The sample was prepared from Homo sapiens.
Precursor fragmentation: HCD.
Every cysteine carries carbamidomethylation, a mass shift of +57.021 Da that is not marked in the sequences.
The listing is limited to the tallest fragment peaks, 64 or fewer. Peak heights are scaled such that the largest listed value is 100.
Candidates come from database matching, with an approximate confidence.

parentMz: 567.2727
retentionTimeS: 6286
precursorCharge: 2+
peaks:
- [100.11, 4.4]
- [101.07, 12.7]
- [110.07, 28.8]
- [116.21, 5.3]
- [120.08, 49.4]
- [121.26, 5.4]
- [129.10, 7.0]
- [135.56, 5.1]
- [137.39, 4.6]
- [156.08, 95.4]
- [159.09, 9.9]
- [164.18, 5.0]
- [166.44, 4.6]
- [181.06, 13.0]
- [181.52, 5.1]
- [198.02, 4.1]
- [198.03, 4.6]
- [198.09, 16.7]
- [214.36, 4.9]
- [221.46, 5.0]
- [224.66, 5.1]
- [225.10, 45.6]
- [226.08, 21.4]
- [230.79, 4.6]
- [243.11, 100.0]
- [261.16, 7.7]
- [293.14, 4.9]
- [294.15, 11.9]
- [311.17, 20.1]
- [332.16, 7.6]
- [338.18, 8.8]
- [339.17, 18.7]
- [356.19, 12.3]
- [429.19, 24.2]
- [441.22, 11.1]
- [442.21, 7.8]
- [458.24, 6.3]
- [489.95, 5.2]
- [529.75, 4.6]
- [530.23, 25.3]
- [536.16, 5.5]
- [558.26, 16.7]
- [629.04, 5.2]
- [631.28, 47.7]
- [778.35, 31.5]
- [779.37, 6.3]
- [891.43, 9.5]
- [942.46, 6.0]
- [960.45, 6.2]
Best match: QNLFTTWSH 99%
Calculated monoisotopic mass: 1132.5302 Da
Precursor error: +0.6 ppm
Protein's organism: Homo sapiens
Neutral mass: 1132.531 Da
Order not fixed by the main ion series: Q1-N2
Identified fragments: a1 = 101.07 | H immonium = 110.07 | F immonium = 120.08 | y1 = 156.08 | W immonium = 159.09 | b2-18 = 225.10 | b2-17 = 226.08 | b2 = 243.11 | LF internal = 261.16 | b3-18 = 338.18 | b3-17 = 339.17 | b3 = 356.19 | y3 = 429.19 | y4 = 530.23 | precursor-18(2+) = 558.26 | y5 = 631.28 | y6 = 778.35 | b7 = 891.43 | b8-18 = 960.45